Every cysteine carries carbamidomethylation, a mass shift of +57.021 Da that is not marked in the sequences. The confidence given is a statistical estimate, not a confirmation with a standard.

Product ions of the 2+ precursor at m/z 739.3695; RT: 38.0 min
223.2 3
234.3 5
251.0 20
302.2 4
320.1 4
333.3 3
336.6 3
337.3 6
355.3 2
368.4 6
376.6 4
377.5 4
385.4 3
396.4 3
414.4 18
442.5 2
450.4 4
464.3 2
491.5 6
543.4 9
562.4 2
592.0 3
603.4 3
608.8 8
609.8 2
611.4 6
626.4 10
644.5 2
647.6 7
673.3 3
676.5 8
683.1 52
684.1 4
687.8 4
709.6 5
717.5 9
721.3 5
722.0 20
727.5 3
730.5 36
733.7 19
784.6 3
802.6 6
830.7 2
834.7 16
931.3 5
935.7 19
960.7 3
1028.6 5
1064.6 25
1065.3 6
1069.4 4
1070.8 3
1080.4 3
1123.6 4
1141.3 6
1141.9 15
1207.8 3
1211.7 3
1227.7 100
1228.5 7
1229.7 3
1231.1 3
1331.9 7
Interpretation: IHYETTGPEIW(+3.99)K
Assignment confidence: 90%
Next best: none found
Modified residues: oxidation to kynurenine on W11
Formula: C68H100N16O21
Precursor error: -0.3 ppm
Bonds covered: 10 of 11
Interpreted peaks:
- y_2, 337.3
- b_3-18, 396.4
- b_3, 414.4
- y_3, 450.4
- b_4, 543.4
- b_5-18, 626.4
- b_5, 644.5
- y_5, 676.5
- y_11^2, 683.1
- a_6, 717.5
- b_6-18, 727.5
- parent-18^2, 730.5
- y_6, 733.7
- b_7-18, 784.6
- b_7, 802.6
- y_7, 834.7
- y_8, 935.7
- b_9, 1028.6
- y_9, 1064.6
- b_10-18, 1123.6
- b_10, 1141.9
- y_10, 1227.7
- b_11, 1331.9

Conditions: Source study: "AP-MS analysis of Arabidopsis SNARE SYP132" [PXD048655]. Material from Arabidopsis thaliana was analysed. Recorded for this sample: material: plasma membrane fraction, GFP-trap co-immunoprecipitate. Proteolysis was carried out with trypsin. MS2 spectra: CID, acquired on LTQ Orbitrap Elite. Fragments were measured at unit resolution, so match them within 0.5 m/z.